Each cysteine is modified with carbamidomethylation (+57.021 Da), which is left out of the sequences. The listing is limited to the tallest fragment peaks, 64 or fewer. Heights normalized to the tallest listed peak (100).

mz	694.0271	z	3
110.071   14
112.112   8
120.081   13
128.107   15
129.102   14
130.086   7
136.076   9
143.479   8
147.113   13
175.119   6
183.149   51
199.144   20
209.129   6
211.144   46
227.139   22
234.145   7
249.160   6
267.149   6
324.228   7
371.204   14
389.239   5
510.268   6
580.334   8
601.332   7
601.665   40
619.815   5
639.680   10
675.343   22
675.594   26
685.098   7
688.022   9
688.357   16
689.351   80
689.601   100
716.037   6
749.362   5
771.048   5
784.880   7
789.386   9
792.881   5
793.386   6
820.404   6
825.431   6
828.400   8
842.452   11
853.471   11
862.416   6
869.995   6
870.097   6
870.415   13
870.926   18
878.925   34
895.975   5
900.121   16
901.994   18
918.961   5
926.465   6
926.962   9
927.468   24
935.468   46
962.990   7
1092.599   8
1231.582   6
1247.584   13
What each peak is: 110.071 (imm H) | 120.081 (imm F) | 128.107 (a(1)) | 129.102 (y(1)-H2O) | 130.086 (y(1)-NH3) | 147.113 (y(1)) | 199.144 (a(2)) | 209.129 (b(2)-H2O) | 227.139 (b(2)) | 234.145 (y(2)) | 371.204 (y(3)) | 619.815 (b(11)++) | 688.022 (prec-H2O+++) | 688.357 (prec-NH3+++) | 784.880 (y(13)++) | 820.404 (y(14)++) | 825.431 (y(7)-NH3) | 842.452 (y(7)) | 862.416 (y(15)-NH3++) | 870.926 (y(15)++) | 918.961 (y(16)-NH3++) | 927.468 (y(16)++) | 962.990 (y(17)++) | 1231.582 (y(10))
Peptide: [+42.0106]-LALTASHINQM[+15.9949]FPNIHSK (prob. 0.80)
Neutral mass: 2079.059 Da

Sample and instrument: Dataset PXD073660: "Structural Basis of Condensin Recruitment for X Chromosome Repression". organism=Caenorhabditis elegans. Sample conditions: treatment: BS3 cross-linking; dose: 0.5 mM BS3; extract: in-gel trypsin digest of cross-linked bands. Digestion: trypsin. MS/MS acquired on Orbitrap Ascend.